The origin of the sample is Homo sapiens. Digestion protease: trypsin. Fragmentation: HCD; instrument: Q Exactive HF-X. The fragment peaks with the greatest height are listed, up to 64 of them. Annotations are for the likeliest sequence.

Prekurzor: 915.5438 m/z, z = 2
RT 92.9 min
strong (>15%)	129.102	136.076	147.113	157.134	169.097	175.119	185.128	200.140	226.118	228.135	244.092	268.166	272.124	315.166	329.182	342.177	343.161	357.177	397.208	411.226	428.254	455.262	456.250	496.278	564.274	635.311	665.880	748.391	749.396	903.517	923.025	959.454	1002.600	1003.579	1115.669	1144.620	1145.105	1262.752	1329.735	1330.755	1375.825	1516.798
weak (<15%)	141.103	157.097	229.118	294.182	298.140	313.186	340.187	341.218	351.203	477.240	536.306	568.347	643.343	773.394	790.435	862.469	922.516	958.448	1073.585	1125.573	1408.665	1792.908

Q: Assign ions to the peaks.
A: {"y1": 147.113, "y7": 790.435, "y8": 903.517, "y9": 1002.600, "y10": 1115.669, "y11": 1262.752, "y12": 1375.825, "b2": 228.135, "b3": 342.177, "b4": 455.262, "b5": 568.347, "y1-H2O": 129.102, "a2": 200.140, "LNL internal": 341.218}

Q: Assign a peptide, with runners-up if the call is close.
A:
- NLNLIFIVLETGRVTK: 99%
Probable second peptide in the scan: IAQPSMTASPQTEEFFDLIASSQSR [z=3] - y1 175.119, b2 185.128, b3 313.186, y4 477.240, y5 564.274, y6 635.311, y7 748.391